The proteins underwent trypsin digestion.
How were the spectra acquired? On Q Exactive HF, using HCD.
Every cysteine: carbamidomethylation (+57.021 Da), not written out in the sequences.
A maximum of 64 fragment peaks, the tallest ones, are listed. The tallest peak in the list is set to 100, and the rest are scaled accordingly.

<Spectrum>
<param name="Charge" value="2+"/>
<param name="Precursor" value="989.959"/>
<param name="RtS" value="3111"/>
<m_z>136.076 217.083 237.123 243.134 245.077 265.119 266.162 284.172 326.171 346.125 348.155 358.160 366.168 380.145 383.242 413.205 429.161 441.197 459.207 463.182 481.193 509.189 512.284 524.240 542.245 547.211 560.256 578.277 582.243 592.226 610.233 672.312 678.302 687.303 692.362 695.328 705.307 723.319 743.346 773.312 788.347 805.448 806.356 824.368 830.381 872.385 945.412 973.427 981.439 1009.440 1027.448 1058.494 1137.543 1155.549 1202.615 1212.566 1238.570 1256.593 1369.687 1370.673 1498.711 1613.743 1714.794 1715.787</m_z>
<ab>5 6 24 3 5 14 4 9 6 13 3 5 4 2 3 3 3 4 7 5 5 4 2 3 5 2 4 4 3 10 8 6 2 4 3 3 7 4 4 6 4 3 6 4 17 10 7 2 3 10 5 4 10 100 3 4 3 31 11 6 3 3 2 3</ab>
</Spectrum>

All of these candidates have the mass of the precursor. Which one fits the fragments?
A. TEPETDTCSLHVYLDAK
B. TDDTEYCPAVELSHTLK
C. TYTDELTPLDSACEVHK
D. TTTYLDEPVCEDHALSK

C fits best. Counting the matched b and y ions gives 0 for A, 1 for B, 21 for C and 5 for D.

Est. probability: 99%
Marked peaks:
284.172 → y2 +HK
383.242 → y3 +V
512.284 → y4 +E
672.312 → y5 +C
743.346 → y6 +A
830.381 → y7 +S
945.412 → y8 +D
1058.494 → y9 +L
1155.549 → y10 +P
578.277 → y10^2
1256.593 → y11 +T
1369.687 → y12 +L
1498.711 → y13 +E
1613.743 → y14 +D
1714.794 → y15 +T
265.119 → b2 +TY
366.168 → b3 +T
481.193 → b4 +D
610.233 → b5 +E
723.319 → b6 +L
824.368 → b7 +T
266.162 → y2-H2O
1137.543 → y10-H2O
1238.570 → y11-H2O
348.155 → b3-H2O
463.182 → b4-H2O
592.226 → b5-H2O
705.307 → b6-H2O
806.356 → b7-H2O
237.123 → a2
582.243 → a5
695.328 → a6
981.439 → precursor-NH3^2
217.083 → int. TD
243.134 → int. EL
245.077 → int. DE
326.171 → int. PLD
346.125 → int. TDE
358.160 → int. DEL
380.145 → int. YTD
413.205 → int. PLDS
459.207 → int. TDEL
509.189 → int. YTDE
136.076 → imm Y
1715.787 → y15+i